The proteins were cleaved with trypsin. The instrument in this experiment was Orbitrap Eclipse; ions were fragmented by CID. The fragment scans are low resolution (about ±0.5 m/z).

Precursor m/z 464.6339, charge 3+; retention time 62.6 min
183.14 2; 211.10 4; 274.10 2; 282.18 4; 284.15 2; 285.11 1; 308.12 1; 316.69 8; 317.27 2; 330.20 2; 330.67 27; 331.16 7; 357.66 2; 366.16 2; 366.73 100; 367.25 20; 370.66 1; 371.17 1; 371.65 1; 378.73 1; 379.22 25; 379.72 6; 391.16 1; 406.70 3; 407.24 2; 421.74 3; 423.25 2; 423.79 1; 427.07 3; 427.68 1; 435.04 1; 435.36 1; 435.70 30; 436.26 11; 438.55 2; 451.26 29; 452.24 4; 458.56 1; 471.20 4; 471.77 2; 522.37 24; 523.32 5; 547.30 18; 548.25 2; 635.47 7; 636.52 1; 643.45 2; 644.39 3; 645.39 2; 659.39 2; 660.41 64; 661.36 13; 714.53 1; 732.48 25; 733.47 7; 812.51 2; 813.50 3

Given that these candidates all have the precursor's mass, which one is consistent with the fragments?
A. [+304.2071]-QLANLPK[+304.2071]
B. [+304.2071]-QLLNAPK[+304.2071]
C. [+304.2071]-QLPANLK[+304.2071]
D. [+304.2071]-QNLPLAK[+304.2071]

Result: D, [+304.2071]-QNLPLAK[+304.2071].

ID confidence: very strong, 99%
Marked peaks:
  330.67 b3²⁺
  366.73 y4²⁺
  379.22 b4²⁺
  435.70 b5²⁺
  451.26 y1
  452.24 y1 M+1
  522.37 y2
  523.32 y2 M+1
  547.30 b2
  548.25 b2 M+1
  635.47 y3
  636.52 y3 M+1
  660.41 b3
  661.36 b3 M+1
  732.48 y4
  733.47 y4 M+1